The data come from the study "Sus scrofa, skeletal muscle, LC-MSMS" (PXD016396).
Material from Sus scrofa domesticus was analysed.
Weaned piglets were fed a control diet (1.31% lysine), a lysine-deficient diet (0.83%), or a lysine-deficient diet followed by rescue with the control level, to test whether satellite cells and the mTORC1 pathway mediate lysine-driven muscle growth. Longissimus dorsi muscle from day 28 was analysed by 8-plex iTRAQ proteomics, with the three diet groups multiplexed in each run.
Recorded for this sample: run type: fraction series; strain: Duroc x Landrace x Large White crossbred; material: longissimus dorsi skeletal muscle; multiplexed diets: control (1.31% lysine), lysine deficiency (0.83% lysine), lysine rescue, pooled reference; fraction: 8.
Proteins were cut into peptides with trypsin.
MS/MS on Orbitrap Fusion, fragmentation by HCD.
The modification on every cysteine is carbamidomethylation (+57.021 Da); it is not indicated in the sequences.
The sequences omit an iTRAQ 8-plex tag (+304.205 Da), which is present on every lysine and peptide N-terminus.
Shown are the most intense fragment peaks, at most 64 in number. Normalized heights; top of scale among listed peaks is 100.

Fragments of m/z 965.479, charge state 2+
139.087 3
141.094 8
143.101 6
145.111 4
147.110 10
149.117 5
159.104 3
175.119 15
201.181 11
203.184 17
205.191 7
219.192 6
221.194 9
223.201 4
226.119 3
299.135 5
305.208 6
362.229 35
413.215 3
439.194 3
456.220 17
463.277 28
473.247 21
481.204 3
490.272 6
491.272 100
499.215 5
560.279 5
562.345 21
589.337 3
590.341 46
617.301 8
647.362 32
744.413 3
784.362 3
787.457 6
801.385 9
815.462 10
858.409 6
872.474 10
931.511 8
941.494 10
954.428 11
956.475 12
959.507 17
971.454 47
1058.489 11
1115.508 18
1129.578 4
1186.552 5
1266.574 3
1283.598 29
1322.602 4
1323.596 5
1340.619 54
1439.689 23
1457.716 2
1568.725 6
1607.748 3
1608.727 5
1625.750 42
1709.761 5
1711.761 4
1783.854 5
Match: GEVGPAGSP[Oxidation]GPSGSP[Oxidation]GQR (likely, 75%)
Precursor neutral mass: 1928.943 Da
Ions assigned:
- y1, 175.12
- y4, 473.25
- y5, 560.28
- y6, 617.30
- y8, 801.39
- y9, 858.41
- y10, 971.45
- y11, 1058.49
- y12, 1115.51
- y13, 1186.55
- y14, 1283.60
- y15, 1340.62
- y16, 1439.69
- y17, 1568.73
- b1, 362.23
- b2, 491.27
- b3, 590.34
- b4, 647.36
- b5, 744.41
- b6, 815.46
- b7, 872.47
- b8, 959.51
- b10, 1129.58
- b14, 1457.72
- y4-NH3, 456.22
- y8-NH3, 784.36
- y10-NH3, 954.43
- y14-NH3, 1266.57
- y15-H2O, 1322.60
- y15-NH3, 1323.60
- b8-H2O, 941.49
- a2, 463.28
- a3, 562.35
- a6, 787.46
- a8, 931.51
- p-H2O^2+, 956.48
- internal GPA, 226.12
- internal P[Oxidation]GQ, 299.14
- internal P[Oxidation]GPSGS, 499.22